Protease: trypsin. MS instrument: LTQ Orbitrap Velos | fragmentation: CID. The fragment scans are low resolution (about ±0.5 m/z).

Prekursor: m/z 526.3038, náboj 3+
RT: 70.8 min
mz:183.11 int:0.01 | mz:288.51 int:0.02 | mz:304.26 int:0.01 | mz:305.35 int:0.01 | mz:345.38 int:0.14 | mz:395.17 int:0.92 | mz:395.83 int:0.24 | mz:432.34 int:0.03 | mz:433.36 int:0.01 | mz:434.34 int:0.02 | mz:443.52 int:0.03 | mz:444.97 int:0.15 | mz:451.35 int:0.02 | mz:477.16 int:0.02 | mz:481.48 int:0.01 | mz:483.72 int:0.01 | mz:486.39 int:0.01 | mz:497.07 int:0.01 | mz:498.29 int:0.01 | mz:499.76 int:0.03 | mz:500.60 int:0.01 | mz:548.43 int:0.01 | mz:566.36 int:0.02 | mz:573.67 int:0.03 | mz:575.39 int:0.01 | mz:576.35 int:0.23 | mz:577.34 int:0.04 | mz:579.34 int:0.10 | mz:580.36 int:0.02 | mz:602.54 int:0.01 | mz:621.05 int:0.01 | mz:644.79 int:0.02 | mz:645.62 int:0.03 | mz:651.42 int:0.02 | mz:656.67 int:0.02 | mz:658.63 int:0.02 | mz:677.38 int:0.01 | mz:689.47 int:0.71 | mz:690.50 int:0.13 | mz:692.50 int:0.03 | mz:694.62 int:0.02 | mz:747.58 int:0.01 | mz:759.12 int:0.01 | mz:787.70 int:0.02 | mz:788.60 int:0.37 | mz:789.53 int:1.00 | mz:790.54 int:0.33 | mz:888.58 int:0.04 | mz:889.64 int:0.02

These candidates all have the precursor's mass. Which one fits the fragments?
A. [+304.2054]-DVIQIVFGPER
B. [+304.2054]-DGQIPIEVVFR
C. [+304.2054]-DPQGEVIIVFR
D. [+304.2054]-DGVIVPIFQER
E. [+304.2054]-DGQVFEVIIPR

Candidate D. The counts of b and y ions that match are 2 for A, 3 for B, 2 for C, 12 for D and 4 for E.

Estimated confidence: 99%
What each peak is: 789.53 is y6, 395.17 is b5++ or y6++, 689.47 is b4, 788.60 is b5, 790.54 is y6 isotope, 576.35 is b3, 444.97 is y7++, 345.38 is b4++, 690.50 is b4 isotope, 579.34 is y4, 888.58 is y7, 577.34 is b3 isotope, 692.50 is y5, 443.52 is b6++, 432.34 is y3, 499.76 is b7++, 573.67 is b8++, 889.64 is y7 isotope, 580.36 is y4 isotope